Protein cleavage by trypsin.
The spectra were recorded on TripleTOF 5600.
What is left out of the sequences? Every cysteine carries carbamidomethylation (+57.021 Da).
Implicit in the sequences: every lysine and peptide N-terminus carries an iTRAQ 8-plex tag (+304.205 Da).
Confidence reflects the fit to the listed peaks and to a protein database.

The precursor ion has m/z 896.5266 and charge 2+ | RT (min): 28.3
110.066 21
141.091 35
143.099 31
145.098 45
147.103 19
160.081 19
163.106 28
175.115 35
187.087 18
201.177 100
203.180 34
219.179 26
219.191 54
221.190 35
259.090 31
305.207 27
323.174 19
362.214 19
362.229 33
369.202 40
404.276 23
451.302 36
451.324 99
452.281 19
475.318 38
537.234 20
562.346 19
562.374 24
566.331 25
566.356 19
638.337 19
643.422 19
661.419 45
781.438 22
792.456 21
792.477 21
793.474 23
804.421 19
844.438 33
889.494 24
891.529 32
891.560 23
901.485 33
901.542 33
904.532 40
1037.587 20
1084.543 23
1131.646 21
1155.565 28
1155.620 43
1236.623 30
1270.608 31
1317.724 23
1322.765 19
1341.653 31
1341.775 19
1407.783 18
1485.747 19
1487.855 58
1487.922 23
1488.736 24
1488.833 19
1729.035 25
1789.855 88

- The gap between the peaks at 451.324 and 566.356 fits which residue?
  Spacing 115.032 -> aspartate (D), residue mass 115.027.

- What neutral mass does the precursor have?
  A neutral mass of 1791.039 Da follows from (m/z − 1.00728) × 2.

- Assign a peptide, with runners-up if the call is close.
  * GISVMVFSTDK: confident

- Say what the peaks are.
  y1 = 451.324, y2 = 566.356, y5 = 901.485, y9 = 1317.724, b1 = 362.229, b2 = 475.318, b3 = 562.346, b4 = 661.419, b5 = 792.456, b6 = 891.529

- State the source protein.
  Alanine--tRNA ligase (Ahy_B03g067845, A0A445A7V3), residues 967 to 977 (not unique: other genes encoding it, 1).

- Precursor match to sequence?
  Calculated m/z: 896.5104; error: +18.1 ppm.

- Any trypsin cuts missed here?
  None.